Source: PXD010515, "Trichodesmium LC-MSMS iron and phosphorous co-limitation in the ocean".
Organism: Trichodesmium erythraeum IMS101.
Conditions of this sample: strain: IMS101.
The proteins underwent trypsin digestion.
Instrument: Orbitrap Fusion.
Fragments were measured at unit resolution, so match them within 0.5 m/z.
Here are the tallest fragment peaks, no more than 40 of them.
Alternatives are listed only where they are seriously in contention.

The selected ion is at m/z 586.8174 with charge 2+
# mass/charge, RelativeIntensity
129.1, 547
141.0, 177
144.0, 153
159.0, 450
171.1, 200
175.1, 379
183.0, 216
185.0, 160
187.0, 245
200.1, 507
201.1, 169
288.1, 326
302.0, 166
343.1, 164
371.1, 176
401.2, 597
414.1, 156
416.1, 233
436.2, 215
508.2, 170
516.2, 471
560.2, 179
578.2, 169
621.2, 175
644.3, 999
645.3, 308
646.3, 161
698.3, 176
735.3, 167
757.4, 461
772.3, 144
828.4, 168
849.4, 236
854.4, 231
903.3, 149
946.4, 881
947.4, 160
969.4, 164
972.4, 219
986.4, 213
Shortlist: {"DADNIKDILR": 0.99}
Formula: C49H85N15O18; Intensity explained: 46%; Species: Trichodesmium erythraeum; Precursor neutral mass: 1171.620 Da
Assigned peaks: 644.3 [y5] | 401.2 [y3] | 516.2 [y4] | 757.4 [y6] | 159.0 [a2] | 175.1 [y1] | 288.1 [y2] | 645.3 [y5 13C] | 187.0 [b2] | 416.1 [b4] | 436.2 [y7++] | 986.4 [y8] | 302.0 [b3] | 772.3 [b7]